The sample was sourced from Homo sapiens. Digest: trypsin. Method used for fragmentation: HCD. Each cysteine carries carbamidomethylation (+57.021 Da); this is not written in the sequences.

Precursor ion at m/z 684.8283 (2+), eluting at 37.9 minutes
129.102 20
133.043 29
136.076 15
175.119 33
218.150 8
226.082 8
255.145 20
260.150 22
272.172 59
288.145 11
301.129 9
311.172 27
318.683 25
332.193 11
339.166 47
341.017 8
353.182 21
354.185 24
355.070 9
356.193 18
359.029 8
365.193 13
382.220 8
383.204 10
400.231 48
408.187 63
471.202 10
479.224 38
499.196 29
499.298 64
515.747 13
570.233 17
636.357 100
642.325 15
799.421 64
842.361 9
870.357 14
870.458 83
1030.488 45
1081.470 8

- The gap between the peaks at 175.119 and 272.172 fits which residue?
  The spacing of 97.053 matches proline (P), whose residue mass is 97.053.

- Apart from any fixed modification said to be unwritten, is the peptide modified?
  Yes. To report: cyclisation to pyroglutamate on the N-terminus.

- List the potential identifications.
  * [Gln->pyro-Glu]-QNLCAYHVQPR, 0.99

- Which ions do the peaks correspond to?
    175.119 y1
  272.172 y2
  400.231 y3
  499.298 y4
  636.357 y5
  318.683 y5++
  799.421 y6
  870.458 y7
  1030.488 y8
  515.747 y8++
  226.082 b2
  339.166 b3
  499.196 b4
  570.233 b5
  870.357 b7
  255.145 y2-NH3
  382.220 y3-H2O
  383.204 y3-NH3
  311.172 a3
  471.202 a4
  842.361 a7
  301.129 int. YH
  365.193 int. HVQ
  133.043 immonium C(cam)
  136.076 immonium Y

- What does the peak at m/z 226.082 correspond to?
  m/z 226.082, ion b2, the first 2 residues (QN), charge 1+.

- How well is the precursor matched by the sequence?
  m/z (calc) = 684.8275; error = +1.2 ppm.